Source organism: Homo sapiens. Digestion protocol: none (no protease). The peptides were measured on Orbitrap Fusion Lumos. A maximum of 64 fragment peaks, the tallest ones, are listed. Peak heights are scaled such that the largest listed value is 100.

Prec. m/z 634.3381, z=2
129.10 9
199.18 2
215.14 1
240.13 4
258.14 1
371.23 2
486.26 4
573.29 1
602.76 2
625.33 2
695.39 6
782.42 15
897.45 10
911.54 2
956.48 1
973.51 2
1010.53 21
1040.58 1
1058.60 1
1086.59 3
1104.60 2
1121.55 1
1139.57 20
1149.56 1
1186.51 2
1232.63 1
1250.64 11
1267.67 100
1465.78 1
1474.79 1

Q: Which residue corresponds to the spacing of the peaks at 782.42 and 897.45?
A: The gap comes to 115.03. The residue that fits is aspartate (D), residue mass 115.03.

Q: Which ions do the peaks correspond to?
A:
y5 695.39
y6 782.42
y7 897.45
y8 1010.53
y9 1139.57
b2 258.14
b3 371.23
b4 486.26
b5 573.29
b8 973.51
b9 1086.59
y9-18 1121.55
b2-18 240.13
b8-17 956.48
a9 1058.60
precursor-18(2+) 625.33
precursor 1267.67

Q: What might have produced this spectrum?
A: KELDSPFRLY
Chance of being right: 0.99
Alternatives: nothing close

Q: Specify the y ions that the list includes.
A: y5, y6, y7, y8 and y9.

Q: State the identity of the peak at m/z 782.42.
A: m/z 782.42 is labelled y6, which refers to the last 6 residues (SPFRLY), charge 1+.

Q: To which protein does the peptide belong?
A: Protein PHTF2 (PHTF2, Q8N3S3), residues 737 to 746.

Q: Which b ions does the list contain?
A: b2, b3, b4, b5, b8 and b9.